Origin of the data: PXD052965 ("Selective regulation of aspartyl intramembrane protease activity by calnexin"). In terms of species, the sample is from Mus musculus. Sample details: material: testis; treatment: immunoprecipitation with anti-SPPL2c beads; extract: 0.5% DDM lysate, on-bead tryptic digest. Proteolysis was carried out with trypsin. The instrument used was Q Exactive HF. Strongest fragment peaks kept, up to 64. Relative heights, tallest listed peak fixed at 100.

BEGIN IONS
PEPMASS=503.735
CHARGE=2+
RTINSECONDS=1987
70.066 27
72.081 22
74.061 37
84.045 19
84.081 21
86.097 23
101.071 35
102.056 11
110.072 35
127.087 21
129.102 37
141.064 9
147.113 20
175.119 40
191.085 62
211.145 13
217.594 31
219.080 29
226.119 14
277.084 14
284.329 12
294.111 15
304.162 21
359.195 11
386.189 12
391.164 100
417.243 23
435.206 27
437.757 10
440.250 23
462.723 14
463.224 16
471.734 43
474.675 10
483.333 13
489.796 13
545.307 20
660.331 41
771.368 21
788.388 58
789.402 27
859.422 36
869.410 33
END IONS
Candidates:
- M[Oxidation]AQDQLER - 0.99
Modified residues: oxidation on M1
Molecular formula: C39H67N13O16S
Cleavages seen: 7 of 7
Protein match: Probable ubiquitin carboxyl-terminal hydrolase MINDY-4 (Mindy4, Q3UQI9)
Peak annotations:
191.085  a(2)
788.388  y(6)
471.734  parent-CH4SO++
660.331  y(5)
175.119  y(1)
859.422  y(7)
101.071  imm(Q)
219.080  b(2)
789.402  y(6) 13C
417.243  y(3)
86.097  imm(L/I)
771.368  y(6)-NH3
304.162  y(2)
545.307  y(4)
84.045  imm(E-H2O)
386.189  y(6)-NH3++
102.056  imm(E)